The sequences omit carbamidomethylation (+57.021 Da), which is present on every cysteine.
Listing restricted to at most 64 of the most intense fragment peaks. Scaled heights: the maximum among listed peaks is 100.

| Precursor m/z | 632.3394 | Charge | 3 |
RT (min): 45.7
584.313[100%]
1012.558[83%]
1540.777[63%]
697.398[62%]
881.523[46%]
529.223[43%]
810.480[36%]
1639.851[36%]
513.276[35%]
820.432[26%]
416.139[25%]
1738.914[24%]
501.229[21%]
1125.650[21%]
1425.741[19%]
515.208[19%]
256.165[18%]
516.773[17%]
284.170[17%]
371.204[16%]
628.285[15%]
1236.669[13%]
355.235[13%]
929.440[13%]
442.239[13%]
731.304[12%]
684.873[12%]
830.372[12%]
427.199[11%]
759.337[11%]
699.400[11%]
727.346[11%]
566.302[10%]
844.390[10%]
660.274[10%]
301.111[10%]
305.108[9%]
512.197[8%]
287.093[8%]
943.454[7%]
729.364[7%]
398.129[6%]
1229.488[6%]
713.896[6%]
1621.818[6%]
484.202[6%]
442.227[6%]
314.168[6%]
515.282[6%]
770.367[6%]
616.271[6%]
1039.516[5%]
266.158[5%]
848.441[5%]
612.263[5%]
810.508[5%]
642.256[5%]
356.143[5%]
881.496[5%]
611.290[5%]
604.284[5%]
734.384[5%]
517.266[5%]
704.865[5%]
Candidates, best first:
  GVVVDGDQIMAIIAAASHK, 99%
Chemical formula: C82H139N23O26S
Theoretical neutral mass: 1893.9982 Da
Intensity explained: 67%
Backbone bonds with an ion: 15 of 18
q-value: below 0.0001
From protein: Phosphoglucosamine mutase (glmM, B8GXK7)
Protein positions: 258-276
Protein's organism: Caulobacter vibrioides
Neutral mass: 1893.996 Da
Residues whose order the peaks leave open: G1-V2, D7-Q8, H18-K19
Peak annotations:
* 284.17 = y2
* 371.20 = y3
* 442.24 = y4
* 513.28 = y5
* 584.31 = y6
* 697.40 = y7
* 810.48 = y8
* 881.52 = y9
* 1012.56 = y10
* 1125.65 = y11
* 684.87 = y13 2+
* 1425.74 = y14
* 1540.78 = y15
* 1639.85 = y16
* 820.43 = y16 2+
* 1738.91 = y17
* 256.17 = b3
* 355.24 = b4
* 770.37 = b8
* 566.30 = y6-H2O
* 1236.67 = y12-NH3
* 704.87 = y14-NH3 2+
* 1621.82 = y16-H2O
* 301.11 = internal GDQ
* 314.17 = internal VVD
* 416.14 = internal DGDQ

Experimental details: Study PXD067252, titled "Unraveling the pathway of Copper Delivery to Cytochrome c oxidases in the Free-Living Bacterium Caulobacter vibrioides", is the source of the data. Source organism: Caulobacter vibrioides NA1000. Conditions of this sample: strain: NA1000; material: whole cells. Cleaved with trypsin. Source instrument: timsTOF Pro.